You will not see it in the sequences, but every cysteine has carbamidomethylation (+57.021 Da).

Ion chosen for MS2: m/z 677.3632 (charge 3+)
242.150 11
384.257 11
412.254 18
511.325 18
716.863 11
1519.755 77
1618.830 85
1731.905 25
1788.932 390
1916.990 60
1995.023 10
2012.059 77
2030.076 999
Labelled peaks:
ion	m/z
b2	242.150
a4	384.257
b4	412.254
b5	511.325
y12(2+)	716.863
y13	1519.755
y14	1618.830
y15	1731.905
y16	1788.932
y17	1916.990
precursor	2030.076
Proposed peptide: LQGLVSFVVHSQDQIMTK
P(correct): 90%
Alternatives: none in contention
PTMs: none
Molecular formula: C90H148N24O27S
Precursor mass error: +0.6 ppm
Explained intensity: 95%
Cleavages seen: 6 of 17
Protein's organism: Mus musculus

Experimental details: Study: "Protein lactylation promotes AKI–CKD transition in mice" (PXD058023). Source organism: Mus musculus. Sample details: material: kidney. The protease used was trypsin. Instrument: timsTOF Pro. Where isotope peaks gave a fragment's charge, it was converted to its singly charged m/z.